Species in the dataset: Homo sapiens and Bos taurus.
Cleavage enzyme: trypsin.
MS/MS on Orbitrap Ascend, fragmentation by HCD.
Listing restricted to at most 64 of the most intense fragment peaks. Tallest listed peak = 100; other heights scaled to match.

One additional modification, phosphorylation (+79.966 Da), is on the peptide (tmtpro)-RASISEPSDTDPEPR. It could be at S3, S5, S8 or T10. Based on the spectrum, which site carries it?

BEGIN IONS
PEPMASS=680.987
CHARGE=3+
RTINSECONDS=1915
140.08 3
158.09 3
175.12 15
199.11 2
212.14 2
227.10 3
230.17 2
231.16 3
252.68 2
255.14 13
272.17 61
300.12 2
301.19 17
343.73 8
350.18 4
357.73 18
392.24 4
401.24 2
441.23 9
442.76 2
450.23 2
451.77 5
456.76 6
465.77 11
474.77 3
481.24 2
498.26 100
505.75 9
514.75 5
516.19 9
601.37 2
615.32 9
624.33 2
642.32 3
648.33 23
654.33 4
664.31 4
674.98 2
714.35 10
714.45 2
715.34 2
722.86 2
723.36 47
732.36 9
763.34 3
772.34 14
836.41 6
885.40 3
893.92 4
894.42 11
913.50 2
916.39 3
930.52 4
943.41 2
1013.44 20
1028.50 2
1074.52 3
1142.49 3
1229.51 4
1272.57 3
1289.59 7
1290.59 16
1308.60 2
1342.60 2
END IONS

Modification site S3, peptide (tmtpro)-RAS(ph)ISEPSDTDPEPR. The modification must be on S3, not on S5, to fit b(3)²⁺ at 350.18, y(11) at 1229.51 and y(12) at 1342.60. With the modification on S3 there is a fit to b(6)²⁺ at 514.75, y(9) at 1013.44 and y(11) at 1229.51; with it on S8 there is not. Placement on S3 fits b(6)²⁺ at 514.75, y(6) at 714.35 and y(9) at 1013.44; placement on T10 does not.

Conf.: 0.99
Annotated peaks: y(1)-NH3 (158.09), y(1) (175.12), EP-CO internal (199.11), EP internal (227.10), b(1)²⁺ (231.16), y(2)-NH3 (255.14), y(2) (272.17), PSD internal (300.12), b(3)-H3PO4²⁺ (301.19), b(3)²⁺ (350.18), b(4)-H3PO4²⁺ (357.73), b(5)-H3PO4²⁺ (401.24), b(5)-H2O²⁺ (441.23), b(5)²⁺ (450.23), b(6)-H3PO4²⁺ (465.77), y(4)-NH3 (481.24), y(4) (498.26), b(6)-H2O²⁺ (505.75), b(6)²⁺ (514.75), PSDTD internal (516.19), b(3)-H3PO4 (601.37), b(9)-H3PO4²⁺ (615.32), precursor-H3PO4³⁺ (648.33), b(9)²⁺ (664.31), precursor-H2O³⁺ (674.98), y(6) (714.35), b(4)-H3PO4 (714.45), b(11)-H3PO4²⁺ (723.36), b(11)-H2O²⁺ (763.34), b(11)²⁺ (772.34), b(13)-H3PO4²⁺ (836.41), b(13)²⁺ (885.40), y(8) (916.39), b(6)-H3PO4 (930.52), y(9) (1013.44), b(6) (1028.50), y(10) (1142.49), y(11) (1229.51), y(12) (1342.60)